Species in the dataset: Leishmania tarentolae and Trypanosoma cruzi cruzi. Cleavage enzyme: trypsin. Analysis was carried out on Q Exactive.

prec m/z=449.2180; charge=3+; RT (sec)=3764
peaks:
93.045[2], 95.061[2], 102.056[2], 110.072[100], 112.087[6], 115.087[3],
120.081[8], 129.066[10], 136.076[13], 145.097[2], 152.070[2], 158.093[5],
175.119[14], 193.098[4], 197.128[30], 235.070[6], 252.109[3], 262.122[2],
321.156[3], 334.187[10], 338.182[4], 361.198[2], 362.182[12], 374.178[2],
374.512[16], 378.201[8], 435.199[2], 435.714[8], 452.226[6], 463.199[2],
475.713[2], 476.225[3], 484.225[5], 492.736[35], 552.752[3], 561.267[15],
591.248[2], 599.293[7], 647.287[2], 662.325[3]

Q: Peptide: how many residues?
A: 10 residues long.

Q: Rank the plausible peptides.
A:
  [-17.0265]-QIHNDRFNYR	firm, 99%

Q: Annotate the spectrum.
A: 110.072 -> H immonium | 112.087 -> R-NH3 immonium | 120.081 -> F immonium | 136.076 -> Y immonium | 158.093 -> y(1)-NH3 | 175.119 -> y(1) | 197.128 -> a(2) | 252.109 -> internal HN | 321.156 -> y(2)-NH3 | 334.187 -> a(3) | 338.182 -> y(2) | 362.182 -> b(3) | 374.178 -> b(6)++ | 374.512 -> y(8)+++ | 378.201 -> y(5)++ | 435.199 -> y(3)-NH3 | 435.714 -> y(6)++ | 452.226 -> y(3) | 476.225 -> b(4) | 484.225 -> y(7)-NH3++ | 492.736 -> y(7)++ | 552.752 -> y(8)-NH3++ | 561.267 -> y(8)++ | 591.248 -> b(5) | 599.293 -> y(4)